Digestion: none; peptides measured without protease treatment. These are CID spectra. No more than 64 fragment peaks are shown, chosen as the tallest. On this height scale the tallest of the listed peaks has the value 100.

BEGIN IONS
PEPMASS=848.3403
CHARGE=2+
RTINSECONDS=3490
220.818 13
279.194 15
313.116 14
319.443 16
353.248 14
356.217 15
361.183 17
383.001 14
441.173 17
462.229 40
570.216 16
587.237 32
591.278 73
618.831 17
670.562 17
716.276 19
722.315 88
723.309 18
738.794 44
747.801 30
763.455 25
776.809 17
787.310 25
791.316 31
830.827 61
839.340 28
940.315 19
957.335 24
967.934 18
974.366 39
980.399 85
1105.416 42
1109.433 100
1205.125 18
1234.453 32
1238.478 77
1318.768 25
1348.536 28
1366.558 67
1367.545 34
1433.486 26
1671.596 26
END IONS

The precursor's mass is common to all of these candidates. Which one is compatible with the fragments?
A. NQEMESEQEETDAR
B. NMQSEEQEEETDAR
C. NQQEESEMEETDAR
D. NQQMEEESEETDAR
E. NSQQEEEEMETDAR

Best fit: E
b and y ions matched in the spectrum: 6 for A, 6 for B, 8 for C, 6 for D and 15 for E.

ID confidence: 99%
Explained peaks:
313.12 b3-NH3
361.18 y3
441.17 b4-NH3
462.23 y4
570.22 b5-NH3
587.24 b5
591.28 y5
716.28 b6
722.32 y6
738.79 y12-H2O^2
747.80 y12^2
791.32 y13^2
839.34 parent-H2O^2
957.34 b8-NH3
974.37 b8
980.40 y8
1105.42 b9
1109.43 y9
1234.45 b10
1238.48 y10
1348.54 y11-H2O
1366.56 y11
1433.49 b12-NH3